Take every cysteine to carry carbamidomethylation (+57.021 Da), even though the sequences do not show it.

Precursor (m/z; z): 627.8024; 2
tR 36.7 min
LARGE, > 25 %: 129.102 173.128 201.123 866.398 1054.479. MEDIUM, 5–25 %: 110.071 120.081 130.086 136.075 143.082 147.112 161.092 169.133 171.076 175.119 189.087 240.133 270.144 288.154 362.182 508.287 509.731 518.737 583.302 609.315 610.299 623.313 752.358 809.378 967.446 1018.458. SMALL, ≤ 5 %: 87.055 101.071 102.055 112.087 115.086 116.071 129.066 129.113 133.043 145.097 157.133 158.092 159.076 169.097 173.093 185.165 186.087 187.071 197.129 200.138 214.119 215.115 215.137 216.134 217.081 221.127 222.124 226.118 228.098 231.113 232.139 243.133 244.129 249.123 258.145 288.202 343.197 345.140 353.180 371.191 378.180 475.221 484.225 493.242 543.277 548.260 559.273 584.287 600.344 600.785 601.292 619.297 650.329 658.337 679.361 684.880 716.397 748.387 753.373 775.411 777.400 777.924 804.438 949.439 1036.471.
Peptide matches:
- SLSTGGEDGYIR (almost certain, 99%)
Modifications: none | Mass error: +1.2 ppm | Explained intensity: 65% | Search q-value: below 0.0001 | Source protein: Eukaryotic translation initiation factor 3 subunit I (A0A7M7T8S0) | Location: 300-311 | Species: Nasonia vitripennis | Order not shown by the fragments: G9-Y10
Peak annotations: y1 (175.12) | y2 (288.20) | y4 (508.29) | y5 (623.31) | y6 (752.36) | y7 (809.38) | y8 (866.40) | y9 (967.45) | y9(2+) (484.23) | y10 (1054.48) | y11(2+) (584.29) | b2 (201.12) | b3 (288.15) | y1-17 (158.09) | y9-18 (949.44) | y9-18(2+) (475.22) | y10-18 (1036.47) | y10-18(2+) (518.74) | b3-18 (270.14) | b4-18 (371.19) | a2 (173.13) | int TG (159.08) | int ST-28 (161.09) | int ST-18 (171.08) | int GE (187.07) | int ST (189.09) | int TGGE (345.14) | imm E (102.06) | imm R-17 (112.09) | imm R (129.11) | imm Y (136.08)

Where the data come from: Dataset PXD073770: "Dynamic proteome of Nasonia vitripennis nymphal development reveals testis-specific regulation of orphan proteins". Source organism: Nasonia vitripennis. Enzymatic digestion was performed using trypsin. These spectra were measured on Q Exactive HF.